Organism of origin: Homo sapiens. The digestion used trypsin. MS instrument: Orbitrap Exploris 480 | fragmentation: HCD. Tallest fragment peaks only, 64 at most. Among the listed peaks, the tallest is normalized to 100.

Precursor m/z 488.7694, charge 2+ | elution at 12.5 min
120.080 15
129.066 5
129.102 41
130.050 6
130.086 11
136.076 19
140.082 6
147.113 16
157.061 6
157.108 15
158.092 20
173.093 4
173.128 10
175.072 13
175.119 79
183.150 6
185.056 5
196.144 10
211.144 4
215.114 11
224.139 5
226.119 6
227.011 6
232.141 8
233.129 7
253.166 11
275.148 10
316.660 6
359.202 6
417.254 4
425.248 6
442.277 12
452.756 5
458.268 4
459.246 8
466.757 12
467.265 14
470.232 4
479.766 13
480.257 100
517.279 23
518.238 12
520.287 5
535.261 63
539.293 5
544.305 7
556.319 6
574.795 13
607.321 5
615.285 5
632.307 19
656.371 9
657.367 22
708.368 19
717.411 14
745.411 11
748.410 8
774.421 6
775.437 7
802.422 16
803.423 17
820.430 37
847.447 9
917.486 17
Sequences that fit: {"RYTNPIGR": 0.99}
Chemical formula: C42H69N15O12; Bonds covered: 7 of 7; Protein match: Histone acetyltransferase KAT6A (KAT6A, Q92794); Taxon: Homo sapiens; Observed mass: 975.524 Da
Interpreted peaks: precursor-NH3^2+ = 480.257 | y1 = 175.119 | b4 = 535.261 | y7 = 820.430 | y6 = 657.367 | y1-NH3 = 158.092 | b5 = 632.307 | immonium Y = 136.076 | b7 = 802.422 | y1-H2O = 157.108 | precursor-H2O^2+ = 479.766 | y4 = 442.277 | b4-NH3 = 518.238 | y2-NH3 = 215.114 | y2 = 232.141 | y5 = 556.319 | int PI-CO = 183.150 | a7 = 774.421 | b5^2+ = 316.660 | y4-NH3 = 425.248 | b5-NH3 = 615.285 | y5-NH3 = 539.293 | int PI = 211.144